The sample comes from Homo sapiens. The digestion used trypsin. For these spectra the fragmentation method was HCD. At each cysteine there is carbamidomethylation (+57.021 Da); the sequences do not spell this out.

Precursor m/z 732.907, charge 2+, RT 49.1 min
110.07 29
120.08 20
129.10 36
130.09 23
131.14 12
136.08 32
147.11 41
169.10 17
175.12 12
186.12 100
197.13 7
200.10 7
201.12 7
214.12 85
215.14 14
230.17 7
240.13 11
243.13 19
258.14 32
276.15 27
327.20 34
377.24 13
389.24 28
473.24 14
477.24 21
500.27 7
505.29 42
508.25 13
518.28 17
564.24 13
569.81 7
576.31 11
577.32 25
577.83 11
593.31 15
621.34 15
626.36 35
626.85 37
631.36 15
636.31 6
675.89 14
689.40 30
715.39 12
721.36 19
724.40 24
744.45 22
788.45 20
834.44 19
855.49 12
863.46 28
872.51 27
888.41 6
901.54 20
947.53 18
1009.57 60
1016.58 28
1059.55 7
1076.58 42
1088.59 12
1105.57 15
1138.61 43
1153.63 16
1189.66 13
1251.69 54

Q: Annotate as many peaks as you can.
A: immonium H 110.07; y1-H2O 129.10; y1-NH3 130.09; y1 147.11; a2 186.12; b2 214.12; internal-LE-CO 215.14; internal-LE 243.13; y2-H2O 258.14; y2 276.15; b3 327.20; y3 389.24; y4-H2O 500.27; y8^2 505.29; internal-LEHQ 508.25; y4 518.28; y9^2 569.81; b5 593.31; y10^2 626.36; y10^2 M+1 626.85; y5 631.36; y11^2 675.89; b6 721.36; precursor-NH3^2 724.40; y6 744.45; b7 834.44; y7-NH3 855.49; y7 872.51; b8 947.53; y8 1009.57; b9-NH3 1059.55; b9 1076.58; y9 1138.61; b10 1189.66; y10 1251.69

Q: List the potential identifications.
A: NVLEHQLLELEK, probability 0.99